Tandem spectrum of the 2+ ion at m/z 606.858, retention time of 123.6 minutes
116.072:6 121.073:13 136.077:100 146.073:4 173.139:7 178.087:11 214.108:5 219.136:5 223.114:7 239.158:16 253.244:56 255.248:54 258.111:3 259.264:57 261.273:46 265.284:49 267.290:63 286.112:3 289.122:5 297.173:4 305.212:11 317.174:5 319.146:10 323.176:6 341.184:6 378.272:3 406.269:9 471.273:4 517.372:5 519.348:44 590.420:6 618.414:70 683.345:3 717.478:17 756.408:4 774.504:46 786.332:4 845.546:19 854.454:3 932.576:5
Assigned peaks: b1 at 406.27 | b2 at 519.35 | b3 at 618.41 | b4 at 717.48 | b5 at 774.50 | b6 at 845.55 | b7 at 932.58 | a1 at 378.27 | a3 at 590.42 | Imm-Y at 136.08
Plausible peptides:
* [+304.2071]-TLVVGASYV | confident
Formula: C50[13C]7H94N10[15N]2O16
Theoretical neutral mass: 1211.7086 Da
Intensity explained: 40%
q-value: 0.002

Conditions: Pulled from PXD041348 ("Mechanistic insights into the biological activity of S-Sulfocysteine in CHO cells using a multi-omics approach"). The sample under study is from Cricetulus griseus. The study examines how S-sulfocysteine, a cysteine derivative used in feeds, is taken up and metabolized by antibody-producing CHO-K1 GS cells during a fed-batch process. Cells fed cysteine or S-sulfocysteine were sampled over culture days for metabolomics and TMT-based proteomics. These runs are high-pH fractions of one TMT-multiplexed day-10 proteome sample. The sample: run type: fraction series; strain: CHO-K1 GS; material: cells; extract: tryptic peptides, high pH reversed-phase fraction; fraction: fraction 3. Proteolysis: trypsin. Spectra were acquired on timsTOF Pro.